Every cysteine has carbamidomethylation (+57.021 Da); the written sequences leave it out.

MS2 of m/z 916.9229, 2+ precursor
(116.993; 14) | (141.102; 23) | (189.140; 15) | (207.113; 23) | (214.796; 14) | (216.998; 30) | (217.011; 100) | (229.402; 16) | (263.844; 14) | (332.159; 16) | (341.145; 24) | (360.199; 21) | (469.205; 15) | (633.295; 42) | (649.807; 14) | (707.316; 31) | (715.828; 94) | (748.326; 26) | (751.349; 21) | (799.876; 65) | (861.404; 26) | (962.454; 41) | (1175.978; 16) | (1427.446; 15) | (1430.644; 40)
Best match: YAPAPDQQTLDTGDAGGR
Posterior probability: 90%
Modified residues: none
Molecular formula: C76H117N23O30
Monoisotopic mass: 1831.8337 Da
Precursor mass error: -1.3 ppm
Intensity explained: 64%
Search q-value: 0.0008
Precursor neutral mass: 1831.831 Da
What each peak is: 360.199 y_4, 633.295 y_7, 748.326 y_8, 861.404 y_9, 962.454 y_10, 1430.644 y_14, 715.828 y_14(2+), 751.349 y_15(2+), 799.876 y_16(2+), 332.159 b_3, 707.316 y_14-17(2+), 207.113 a_2, 341.145 int. PDQ, 469.205 int. PDQQ

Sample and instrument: Digestion protease: trypsin. Fragmentation by HCD; spectra measured on Q Exactive.